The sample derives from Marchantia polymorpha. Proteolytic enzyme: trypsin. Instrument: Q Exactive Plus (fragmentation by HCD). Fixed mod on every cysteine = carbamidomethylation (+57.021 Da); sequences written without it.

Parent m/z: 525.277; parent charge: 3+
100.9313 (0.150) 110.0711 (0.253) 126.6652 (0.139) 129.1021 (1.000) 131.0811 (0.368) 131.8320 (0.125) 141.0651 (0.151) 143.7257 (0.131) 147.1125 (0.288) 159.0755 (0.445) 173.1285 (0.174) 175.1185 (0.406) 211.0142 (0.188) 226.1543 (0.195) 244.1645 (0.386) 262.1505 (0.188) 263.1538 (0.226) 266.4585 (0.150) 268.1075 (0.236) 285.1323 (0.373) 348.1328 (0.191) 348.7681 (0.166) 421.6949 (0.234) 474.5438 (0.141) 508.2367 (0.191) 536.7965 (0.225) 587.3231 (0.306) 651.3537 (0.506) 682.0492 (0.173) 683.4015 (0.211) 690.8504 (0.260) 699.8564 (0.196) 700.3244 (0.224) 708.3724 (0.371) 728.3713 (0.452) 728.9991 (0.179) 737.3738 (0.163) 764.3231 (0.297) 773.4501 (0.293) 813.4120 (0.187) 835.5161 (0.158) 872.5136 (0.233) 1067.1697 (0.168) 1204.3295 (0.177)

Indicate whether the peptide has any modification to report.
None.

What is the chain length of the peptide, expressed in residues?
Length: 16 residues.

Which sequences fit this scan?
TGNGATAEVSKGEKPK [0.99]

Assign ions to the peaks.
y1-H2O 129.1021, a2 131.0811, b2-H2O 141.0651, y1 147.1125, b2 159.0755, y2-H2O 226.1543, y2 244.1645, y10++ 536.7965, y11++ 587.3231, y13++ 651.3537, y14-NH3++ 699.8564, y14++ 708.3724, y15-NH3++ 728.3713, y7 773.4501, y8 872.5136

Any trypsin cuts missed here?
Missed cleavage count: 1; located after K11.

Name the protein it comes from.
Protein translocase subunit SecA (Mp_5g09750, A0AAF6BGP6), residues 1030 to 1045.